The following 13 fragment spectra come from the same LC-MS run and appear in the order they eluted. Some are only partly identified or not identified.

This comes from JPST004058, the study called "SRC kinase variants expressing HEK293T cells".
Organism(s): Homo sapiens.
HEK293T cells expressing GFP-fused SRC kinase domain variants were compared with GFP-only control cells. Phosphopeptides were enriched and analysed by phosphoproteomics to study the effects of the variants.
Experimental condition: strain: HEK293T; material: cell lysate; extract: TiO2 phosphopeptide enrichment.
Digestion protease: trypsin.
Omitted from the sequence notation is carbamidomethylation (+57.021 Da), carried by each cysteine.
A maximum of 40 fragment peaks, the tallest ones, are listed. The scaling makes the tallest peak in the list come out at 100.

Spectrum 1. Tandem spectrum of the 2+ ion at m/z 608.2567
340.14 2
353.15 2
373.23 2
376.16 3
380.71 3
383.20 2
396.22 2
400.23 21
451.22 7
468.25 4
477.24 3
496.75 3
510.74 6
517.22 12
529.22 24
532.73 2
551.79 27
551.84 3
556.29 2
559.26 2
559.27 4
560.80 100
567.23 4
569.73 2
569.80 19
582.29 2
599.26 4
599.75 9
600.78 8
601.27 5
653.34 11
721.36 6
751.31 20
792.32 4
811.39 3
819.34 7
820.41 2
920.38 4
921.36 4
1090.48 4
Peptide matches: {"SAHGATVY[Phospho]SDK": "favoured, 75%", "SAHGATVYS[Phospho]DK": "outside chance, 10%"}
The peaks do not settle the modification site.
Protein: Leucine-zipper-like transcriptional regulator 1 (LZTR1, Q8N653)
Marked peaks for the first candidate: 529.22 [y_9^2], 599.75 [precursor-NH3^2], 920.38 [y_8], 792.32 [y_6], 559.27 [precursor-H3PO4^2], 599.26 [precursor-H2O^2], 353.15 [b_4]

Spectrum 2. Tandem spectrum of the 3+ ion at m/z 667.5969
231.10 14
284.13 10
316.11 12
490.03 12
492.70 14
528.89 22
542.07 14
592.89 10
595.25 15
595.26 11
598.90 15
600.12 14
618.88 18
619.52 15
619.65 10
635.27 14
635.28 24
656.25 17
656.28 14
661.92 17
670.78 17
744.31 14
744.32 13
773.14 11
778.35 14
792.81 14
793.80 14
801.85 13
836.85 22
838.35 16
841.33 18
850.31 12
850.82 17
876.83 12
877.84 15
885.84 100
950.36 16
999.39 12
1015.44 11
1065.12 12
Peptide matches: {"TEADEDRGQGDS[Phospho]SEEAPK": "uncertain, 50%", "TEADEDRGQGDSS[Phospho]EEAPK": "uncertain, 40%"}
The peaks do not settle the modification site.
Protein: Sushi domain-containing protein 5 (SUSD5, O60279)
Marked peaks for the first candidate: 885.84 [y_16^2], 836.85 [y_16-H3PO4^2], 841.33 [y_15-H2O^2], 661.92 [precursor-NH3^3], 670.78 [y_12^2], 950.36 [y_17^2], 231.10 [b_2], 492.70 [b_9-H2O^2], 792.81 [y_14^2], 850.31 [y_15^2], 876.83 [y_16-H2O^2], 999.39 [y_9]

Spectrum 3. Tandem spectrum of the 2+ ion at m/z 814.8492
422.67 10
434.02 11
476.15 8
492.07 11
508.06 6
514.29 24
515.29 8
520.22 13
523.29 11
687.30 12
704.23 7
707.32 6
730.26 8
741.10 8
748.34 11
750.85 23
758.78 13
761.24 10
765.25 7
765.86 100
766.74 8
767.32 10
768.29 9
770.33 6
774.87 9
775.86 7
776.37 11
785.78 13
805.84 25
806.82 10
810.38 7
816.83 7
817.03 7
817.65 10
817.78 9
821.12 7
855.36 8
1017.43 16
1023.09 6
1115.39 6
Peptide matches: {"RTDANESSSS[Phospho]PEIR": "uncertain, 45%", "RTDANESS[Phospho]SSPEIR": "outside chance, 5%"}
The peaks do not settle the modification site.
Marked peaks for the first candidate: 765.86 [precursor-H3PO4^2], 805.84 [precursor-H2O^2], 514.29 [y_4], 1017.43 [b_10-H3PO4], 687.30 [b_6], 422.67 [b_8-NH3^2], 855.36 [y_7], 1115.39 [b_10]

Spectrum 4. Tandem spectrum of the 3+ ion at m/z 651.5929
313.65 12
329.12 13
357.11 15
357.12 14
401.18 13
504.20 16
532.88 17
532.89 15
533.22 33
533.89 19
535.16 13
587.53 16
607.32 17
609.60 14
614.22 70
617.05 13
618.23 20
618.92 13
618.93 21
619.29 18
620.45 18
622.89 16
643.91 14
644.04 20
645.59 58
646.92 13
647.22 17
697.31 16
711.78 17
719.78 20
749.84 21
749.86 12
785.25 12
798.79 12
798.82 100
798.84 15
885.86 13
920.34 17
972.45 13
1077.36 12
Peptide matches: {"IY[Phospho]PSREEY[Phospho]EAHQDR": "probable, 85%", "IY[Phospho]PS[Phospho]REEYEAHQDR": "outside chance, 5%"}
The peaks do not settle the modification site.
PTMs: phosphorylation on Y2 and phosphorylation on Y8 | Elemental formula: C77H115N23O33P2 | Backbone bonds with an ion: 4 of 13 | Protein: E3 ubiquitin-protein ligase RING1 (RING1, Q06587)
Marked peaks for the first candidate: 798.82 [y_12^2], 645.59 [precursor-H2O^3], 618.93 [precursor-H3PO4^3], 920.34 [y_13^2], 697.31 [b_5], 357.12 [b_2], 401.18 [y_3-NH3], 313.65 [y_5^2]

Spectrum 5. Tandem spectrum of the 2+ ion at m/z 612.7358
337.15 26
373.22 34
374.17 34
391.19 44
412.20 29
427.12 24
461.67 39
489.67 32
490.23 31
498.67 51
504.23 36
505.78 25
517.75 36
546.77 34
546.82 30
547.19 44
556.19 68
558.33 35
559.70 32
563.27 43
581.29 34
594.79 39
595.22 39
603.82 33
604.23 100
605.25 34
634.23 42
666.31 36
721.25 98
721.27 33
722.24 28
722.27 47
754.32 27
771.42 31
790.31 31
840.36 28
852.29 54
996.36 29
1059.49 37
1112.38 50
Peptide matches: {"LDGSMSY[Phospho]SER": "probable, 90%", "LDGSMS[Phospho]YSER": "outside chance, 5%"}
The peaks do not settle the modification site.
PTMs: phosphorylation on Y7 | Elemental formula: C46H74N13O22PS | Backbone bonds with an ion: 6 of 9 | Protein: Lymphoid-specific helicase (HELLS, Q9NRZ9)
Marked peaks for the first candidate: 604.23 [precursor-NH3^2], 721.25 [y_5], 556.19 [y_9^2], 852.29 [y_6], 498.67 [y_8^2], 391.19 [y_3], 547.19 [y_9-H2O^2], 634.23 [y_4], 489.67 [y_8-H2O^2], 996.36 [y_8]

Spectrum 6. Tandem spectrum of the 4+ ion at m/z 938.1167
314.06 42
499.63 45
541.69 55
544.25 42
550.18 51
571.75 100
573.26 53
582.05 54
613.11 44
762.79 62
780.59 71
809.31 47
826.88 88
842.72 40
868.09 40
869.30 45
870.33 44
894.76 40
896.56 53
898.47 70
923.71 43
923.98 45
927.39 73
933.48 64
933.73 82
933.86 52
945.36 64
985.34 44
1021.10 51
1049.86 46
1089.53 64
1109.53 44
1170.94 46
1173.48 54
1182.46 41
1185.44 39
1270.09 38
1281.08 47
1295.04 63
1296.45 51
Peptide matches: {"QRSDDES[Phospho]PSTSSGSS[Phospho]DADQRDPAAPEPEEQEER": "outside chance, 5%", "QRSDDES[Phospho]PSTSS[Phospho]GSSDADQRDPAAPEPEEQEER": "outside chance, 5%", "QRSDDES[Phospho]PSTSSGS[Phospho]SDADQRDPAAPEPEEQEER": "outside chance, 5%", "QRS[Phospho]DDES[Phospho]PSTSSGSSDADQRDPAAPEPEEQEER": "outside chance, 5%"}
The peaks do not settle the modification site.
Marked peaks for the first candidate: 571.75 [y_9^2], 826.88 [y_14^2], 945.36 [b_26^3], 541.69 [b_9^2], 933.86 [precursor-NH3^4], 985.34 [b_18^2]

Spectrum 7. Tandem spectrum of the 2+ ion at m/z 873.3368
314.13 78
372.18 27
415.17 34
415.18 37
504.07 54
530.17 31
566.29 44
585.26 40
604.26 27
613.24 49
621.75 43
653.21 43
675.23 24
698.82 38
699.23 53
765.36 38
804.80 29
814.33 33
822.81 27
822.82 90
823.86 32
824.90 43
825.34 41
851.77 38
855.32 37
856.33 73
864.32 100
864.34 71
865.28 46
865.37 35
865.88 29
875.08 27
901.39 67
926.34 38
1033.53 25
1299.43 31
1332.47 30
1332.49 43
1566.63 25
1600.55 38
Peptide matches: {"TPDTSTY[Phospho]CYETAEK": "outside chance, 30%", "TPDTSTYCY[Phospho]ETAEK": "outside chance, 15%", "TPDTS[Phospho]TYCYETAEK": "outside chance, 5%", "TPDTST[Phospho]YCYETAEK": "outside chance, 5%"}
The peaks do not settle the modification site.
Marked peaks for the first candidate: 864.32 [precursor-H2O^2], 314.13 [b_3], 585.26 [b_6-H2O], 415.18 [b_4], 822.81 [y_13^2]

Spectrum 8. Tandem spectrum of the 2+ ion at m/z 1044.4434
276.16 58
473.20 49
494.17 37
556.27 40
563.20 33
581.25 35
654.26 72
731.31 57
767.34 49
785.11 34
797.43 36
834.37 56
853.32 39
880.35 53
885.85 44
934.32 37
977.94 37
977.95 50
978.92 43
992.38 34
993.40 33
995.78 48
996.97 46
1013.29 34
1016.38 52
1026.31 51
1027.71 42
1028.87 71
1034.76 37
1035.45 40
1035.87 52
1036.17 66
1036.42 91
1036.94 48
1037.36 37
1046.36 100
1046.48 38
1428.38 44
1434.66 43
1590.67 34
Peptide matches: {"QGSIT[Phospho]SPQANEQSVT[Phospho]PQR": "uncertain, 50%", "QGSITS[Phospho]PQANEQSVT[Phospho]PQR": "outside chance, 25%", "QGS[Phospho]ITSPQANEQSVT[Phospho]PQR": "outside chance, 10%"}
The peaks do not settle the modification site.
Protein: Serine/arginine repetitive matrix protein 2 (SRRM2, Q9UQ35)
Marked peaks for the first candidate: 654.26 [b_6], 767.34 [y_6], 1434.66 [y_12], 1035.45 [precursor-H2O^2], 556.27 [b_6-H3PO4], 797.43 [y_7-H3PO4], 581.25 [y_4], 1590.67 [b_15-H3PO4]

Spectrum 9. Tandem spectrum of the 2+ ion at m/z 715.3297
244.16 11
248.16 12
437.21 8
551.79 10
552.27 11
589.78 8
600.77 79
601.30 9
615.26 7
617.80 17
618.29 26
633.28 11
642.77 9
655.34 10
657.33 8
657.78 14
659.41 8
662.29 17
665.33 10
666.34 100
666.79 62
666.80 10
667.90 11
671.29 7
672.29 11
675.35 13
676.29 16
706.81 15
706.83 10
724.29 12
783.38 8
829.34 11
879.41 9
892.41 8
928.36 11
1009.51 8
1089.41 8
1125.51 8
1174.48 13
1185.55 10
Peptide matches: {"RVS[Phospho]QNSLGEMTK": "uncertain, 50%", "RVSQNS[Phospho]LGEMTK": "uncertain, 40%"}
The peaks do not settle the modification site.
Protein: Kinase D-interacting substrate of 220 kDa (KIDINS220, Q9ULH0)
Marked peaks for the first candidate: 666.34 [precursor-H3PO4^2], 706.81 [precursor-NH3^2], 1174.48 [y_10], 248.16 [y_2], 633.28 [b_11-H2O^2], 1185.55 [b_11-H3PO4], 879.41 [y_8]

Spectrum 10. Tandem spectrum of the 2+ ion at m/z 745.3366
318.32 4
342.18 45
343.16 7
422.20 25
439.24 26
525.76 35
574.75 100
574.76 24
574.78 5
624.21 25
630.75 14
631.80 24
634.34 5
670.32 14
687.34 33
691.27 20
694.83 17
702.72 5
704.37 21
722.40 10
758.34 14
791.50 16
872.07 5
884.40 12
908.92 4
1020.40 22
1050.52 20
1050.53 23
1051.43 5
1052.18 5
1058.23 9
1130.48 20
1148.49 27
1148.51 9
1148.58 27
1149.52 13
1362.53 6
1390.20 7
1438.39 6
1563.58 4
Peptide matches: {"GGNLPPVSPNDS[Phospho]GAK": "uncertain, 45%", "GGNLPPVS[Phospho]PNDSGAK": "outside chance, 15%"}
The peaks do not settle the modification site.
Marked peaks for the first candidate: 574.75 [y_11^2], 342.18 [b_4], 525.76 [y_11-H3PO4^2], 439.24 [b_5], 422.20 [b_5-NH3], 704.37 [b_8-H2O], 1050.52 [y_11-H3PO4], 1130.48 [y_11-H2O], 670.32 [y_7-H3PO4], 1149.52 [y_11 M+1], 722.40 [b_8], 1148.51 [y_11], 1051.43 [y_10]

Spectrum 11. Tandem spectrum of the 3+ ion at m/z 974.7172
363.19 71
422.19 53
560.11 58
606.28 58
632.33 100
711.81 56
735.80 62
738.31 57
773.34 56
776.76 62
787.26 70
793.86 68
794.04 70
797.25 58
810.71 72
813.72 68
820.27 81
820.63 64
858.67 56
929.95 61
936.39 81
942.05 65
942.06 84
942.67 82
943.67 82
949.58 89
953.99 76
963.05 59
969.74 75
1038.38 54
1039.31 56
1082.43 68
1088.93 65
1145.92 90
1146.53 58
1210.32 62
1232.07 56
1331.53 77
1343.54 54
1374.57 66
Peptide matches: unidentified

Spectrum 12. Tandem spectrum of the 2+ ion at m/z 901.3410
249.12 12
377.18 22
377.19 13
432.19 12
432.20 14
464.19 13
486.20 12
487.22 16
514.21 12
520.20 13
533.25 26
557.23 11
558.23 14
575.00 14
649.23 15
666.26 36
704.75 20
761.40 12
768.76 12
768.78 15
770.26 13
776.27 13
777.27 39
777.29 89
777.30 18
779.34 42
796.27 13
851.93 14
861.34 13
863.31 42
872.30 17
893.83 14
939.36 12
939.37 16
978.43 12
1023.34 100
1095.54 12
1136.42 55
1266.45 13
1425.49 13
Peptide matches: {"TFQCELCSY[Phospho]TCPR": "secure, 99%"}
PTMs: phosphorylation on Y9 | Elemental formula: C71H109N20O27PS3 | Backbone bonds with an ion: 8 of 12 | Protein: Transcriptional repressor CTCF (CTCF, P49711)
Marked peaks: 1023.34 [y_7], 777.29 [y_11^2], 1136.42 [y_8], 863.31 [y_6], 779.34 [b_6], 666.26 [b_5], 533.25 [y_4], 704.75 [y_10-NH3^2], 939.37 [b_7], 649.23 [b_5-NH3], 432.20 [y_3], 776.27 [y_5], 377.19 [b_3], 1425.49 [y_10], 249.12 [b_2], 768.76 [y_11-NH3^2]

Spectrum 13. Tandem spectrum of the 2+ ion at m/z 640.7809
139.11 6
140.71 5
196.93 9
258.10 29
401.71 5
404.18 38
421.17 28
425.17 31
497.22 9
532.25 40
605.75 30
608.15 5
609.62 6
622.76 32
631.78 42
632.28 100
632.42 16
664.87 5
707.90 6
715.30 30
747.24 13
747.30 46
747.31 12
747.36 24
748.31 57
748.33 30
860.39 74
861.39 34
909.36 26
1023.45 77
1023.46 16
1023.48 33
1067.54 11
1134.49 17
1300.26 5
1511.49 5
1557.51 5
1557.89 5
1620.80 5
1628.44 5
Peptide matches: {"QEYLDTLY[Phospho]R": "secure, 99%"}
PTMs: phosphorylation on Y8 | Elemental formula: C54H82N13O21P | Backbone bonds with an ion: 4 of 8 | Protein: Eukaryotic translation initiation factor 3 subunit E (EIF3E, P60228)
Marked peaks: 632.28 [y_4], 860.39 [y_6], 747.30 [y_5], 631.78 [precursor-H2O^2], 258.10 [b_2], 421.17 [b_3], 1134.49 [y_8-H2O], 1023.46 [y_7]